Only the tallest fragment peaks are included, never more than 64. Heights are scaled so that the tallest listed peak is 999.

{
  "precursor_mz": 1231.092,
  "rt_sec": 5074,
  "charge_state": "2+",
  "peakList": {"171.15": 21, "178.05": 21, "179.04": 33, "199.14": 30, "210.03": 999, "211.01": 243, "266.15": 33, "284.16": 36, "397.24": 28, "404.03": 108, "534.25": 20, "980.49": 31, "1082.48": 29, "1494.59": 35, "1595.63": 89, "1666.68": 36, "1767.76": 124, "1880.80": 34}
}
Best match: VVVPSVITATGDQSNESNESNEGK
Probability correct: 0.90
PTMs: none
Elemental formula: C100H165N29O43
Calculated mass: 2460.1616 Da
Explained intensity: 20%
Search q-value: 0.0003
Neutral mass: 2460.169 Da
Residues whose order the peaks leave open: P4-V6, I7-T8, G11-E19, S20-K24
Interpreted peaks: a2 171.15 | b2 199.14 | int VPS-H2O 266.15 | int VPS 284.16 | int PSVI 397.24 | y5 534.25 | y21++ 1082.48 | y14 1494.59 | y15 1595.63 | y16 1666.68 | y18 1880.80

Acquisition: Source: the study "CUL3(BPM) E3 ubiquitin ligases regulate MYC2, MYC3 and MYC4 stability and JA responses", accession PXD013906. Sample origin: Arabidopsis thaliana. Experimental condition: material: seedlings; genotype: 35S:GFP-BPM6 overexpression; extract: co-immunoprecipitation. The peptides result from digestion with trypsin. Instrument used: Q Exactive.